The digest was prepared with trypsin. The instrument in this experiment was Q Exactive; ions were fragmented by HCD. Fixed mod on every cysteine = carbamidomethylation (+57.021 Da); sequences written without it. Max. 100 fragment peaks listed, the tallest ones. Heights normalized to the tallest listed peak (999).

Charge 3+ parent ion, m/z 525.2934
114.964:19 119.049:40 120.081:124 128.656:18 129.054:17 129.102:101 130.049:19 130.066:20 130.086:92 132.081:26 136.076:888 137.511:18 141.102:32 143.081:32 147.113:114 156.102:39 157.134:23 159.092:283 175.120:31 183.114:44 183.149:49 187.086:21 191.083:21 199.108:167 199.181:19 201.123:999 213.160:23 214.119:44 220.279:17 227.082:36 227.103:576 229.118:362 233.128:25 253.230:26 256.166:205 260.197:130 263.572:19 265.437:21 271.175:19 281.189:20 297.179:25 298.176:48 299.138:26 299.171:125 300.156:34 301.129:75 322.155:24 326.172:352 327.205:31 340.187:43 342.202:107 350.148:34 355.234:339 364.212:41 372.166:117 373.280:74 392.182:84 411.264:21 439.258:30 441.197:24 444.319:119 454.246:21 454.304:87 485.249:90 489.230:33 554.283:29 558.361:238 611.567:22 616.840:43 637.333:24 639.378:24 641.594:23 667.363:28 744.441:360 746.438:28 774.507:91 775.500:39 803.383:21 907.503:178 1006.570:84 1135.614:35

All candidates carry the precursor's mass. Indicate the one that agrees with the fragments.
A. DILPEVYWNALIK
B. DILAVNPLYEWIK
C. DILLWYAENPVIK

Result: A, DILPEVYWNALIK. Matched ions (b and y): 14 for A, 5 for B and 5 for C.

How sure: 0.99
Annotated peaks:
147.113 → y1
260.197 → y2
373.280 → y3
444.319 → y4
558.361 → y5
744.441 → y6
907.503 → y7
1006.570 → y8
1135.614 → y9
616.840 → y10^2
229.118 → b2
342.202 → b3
439.258 → b4
667.363 → b6
129.102 → y1-18
130.086 → y1-17
364.212 → y6-17^2
201.123 → a2
199.108 → internal-PE-28
227.103 → internal-PE
299.171 → internal-NAL
301.129 → internal-WN
322.155 → internal-YW-28
326.172 → internal-PEV
340.187 → internal-LPE
350.148 → internal-YW
372.166 → internal-WNA
392.182 → internal-EVY
485.249 → internal-WNAL
489.230 → internal-PEVY
136.076 → immonium Y
159.092 → immonium W